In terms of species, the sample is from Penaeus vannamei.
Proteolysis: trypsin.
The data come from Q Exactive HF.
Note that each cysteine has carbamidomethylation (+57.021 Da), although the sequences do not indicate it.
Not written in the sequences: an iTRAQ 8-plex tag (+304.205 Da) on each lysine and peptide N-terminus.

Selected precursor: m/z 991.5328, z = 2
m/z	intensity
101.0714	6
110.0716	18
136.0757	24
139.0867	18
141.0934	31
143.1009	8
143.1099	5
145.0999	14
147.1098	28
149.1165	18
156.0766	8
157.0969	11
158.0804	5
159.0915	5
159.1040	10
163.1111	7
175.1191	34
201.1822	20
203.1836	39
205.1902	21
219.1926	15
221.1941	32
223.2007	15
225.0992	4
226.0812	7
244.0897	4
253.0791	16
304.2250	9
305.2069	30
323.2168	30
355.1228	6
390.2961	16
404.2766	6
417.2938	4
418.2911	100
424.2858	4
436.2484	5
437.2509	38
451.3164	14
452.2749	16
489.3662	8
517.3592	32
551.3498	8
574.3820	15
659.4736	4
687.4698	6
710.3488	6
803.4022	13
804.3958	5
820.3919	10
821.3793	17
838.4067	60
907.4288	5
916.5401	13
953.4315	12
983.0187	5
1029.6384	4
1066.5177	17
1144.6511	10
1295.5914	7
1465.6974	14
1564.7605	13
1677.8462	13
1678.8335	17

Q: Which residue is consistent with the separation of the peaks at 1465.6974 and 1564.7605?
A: The observed gap, 99.0631, agrees with the residue mass of valine (V), 99.0684.

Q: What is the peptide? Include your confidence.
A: LVGLNDLDQGSEYVR [very strong]

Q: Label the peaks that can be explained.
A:
838.4067  y7
437.2509  y3
175.1191  y1
136.0757  Y immonium
1066.5177  y9
821.3793  y7-NH3
574.3820  b3
1465.6974  y13
916.5401  b6
1564.7605  y14
953.4315  y8
157.0969  internal VG
1144.6511  b8
820.3919  y7-H2O
489.3662  a2
1295.5914  y11
101.0714  Q immonium
687.4698  b4
710.3488  y6
983.0187  prec-NH3++
659.4736  a4

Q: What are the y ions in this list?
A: y1, y3, y6, y7, y8, y9, y11, y13 and y14.

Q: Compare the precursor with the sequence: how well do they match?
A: Compared with the calculated m/z (991.5284), the error amounts to +4.4 ppm.